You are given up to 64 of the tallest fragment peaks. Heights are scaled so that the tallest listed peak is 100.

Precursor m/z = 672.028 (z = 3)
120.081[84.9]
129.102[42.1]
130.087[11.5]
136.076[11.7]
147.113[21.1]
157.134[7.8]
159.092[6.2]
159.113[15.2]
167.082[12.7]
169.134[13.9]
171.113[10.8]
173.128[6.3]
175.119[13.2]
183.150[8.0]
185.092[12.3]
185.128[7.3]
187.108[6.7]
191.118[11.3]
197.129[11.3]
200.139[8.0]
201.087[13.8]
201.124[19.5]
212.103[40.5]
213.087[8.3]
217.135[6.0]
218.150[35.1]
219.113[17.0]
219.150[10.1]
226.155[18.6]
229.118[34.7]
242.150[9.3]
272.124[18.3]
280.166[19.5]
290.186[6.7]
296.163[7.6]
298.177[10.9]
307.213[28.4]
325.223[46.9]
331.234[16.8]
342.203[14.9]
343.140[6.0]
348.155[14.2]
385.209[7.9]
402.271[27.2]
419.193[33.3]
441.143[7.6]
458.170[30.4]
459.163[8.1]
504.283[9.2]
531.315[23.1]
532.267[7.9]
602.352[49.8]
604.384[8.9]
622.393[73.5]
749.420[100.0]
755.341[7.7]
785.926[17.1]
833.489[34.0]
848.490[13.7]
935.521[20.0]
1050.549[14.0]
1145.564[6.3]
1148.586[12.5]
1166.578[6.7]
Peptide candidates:
  KPVPSLPNMDSVFAEAIAK | 99%
Intensity explained: 81%; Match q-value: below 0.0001; Organism: Mus musculus; Measured neutral mass: 2013.062 Da; Stretches of unproven order: K1-P2, P4-L6, P7-N8
Fragment ions: 120.081 -> imm. F; 129.102 -> y1-H2O; 130.087 -> y1-NH3; 147.113 -> y1; 157.134 -> internal AI-CO; 159.113 -> internal SV-CO; 167.082 -> internal PS-H2O; 169.134 -> internal PV-CO; 185.092 -> internal PS; 185.128 -> internal AI; 187.108 -> internal SV; 191.118 -> internal FA-CO; 197.129 -> internal PV; 200.139 -> y2-H2O; 201.087 -> internal AE; 201.124 -> y2-NH3; 212.103 -> internal PN; 218.150 -> y2; 219.113 -> internal FA; 226.155 -> b2; 272.124 -> internal AEA; 280.166 -> internal PSL-H2O; 298.177 -> internal PSL; 307.213 -> b3-H2O; 325.223 -> b3; 331.234 -> y3; 348.155 -> internal FAE; 385.209 -> internal AEAI; 402.271 -> y4; 419.193 -> internal FAEA; 458.170 -> internal PNMD; 531.315 -> y5; 602.352 -> y6; 604.384 -> b6-H2O; 622.393 -> b6; 749.420 -> y7; 833.489 -> b8; 848.490 -> y8; 935.521 -> y9; 1050.549 -> y10; 1148.586 -> b11-H2O

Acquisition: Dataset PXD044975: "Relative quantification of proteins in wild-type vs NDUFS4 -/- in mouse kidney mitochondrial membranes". This one is from Mus musculus. Kidney mitochondrial membranes (20 µg) digested with trypsin in 0.5% deoxycholate for 48 h; deoxycholate removed by ethyl acetate extraction; nano C18 reverse-phase LC, 84 min gradient; Q Exactive Plus, HCD top-10 DDA, label-free. The sample: material: kidney mitochondrial membranes; genotype: wild type; health: healthy; time: age 4-5 weeks. Proteolysis was carried out with trypsin. Precursors were fragmented using HCD.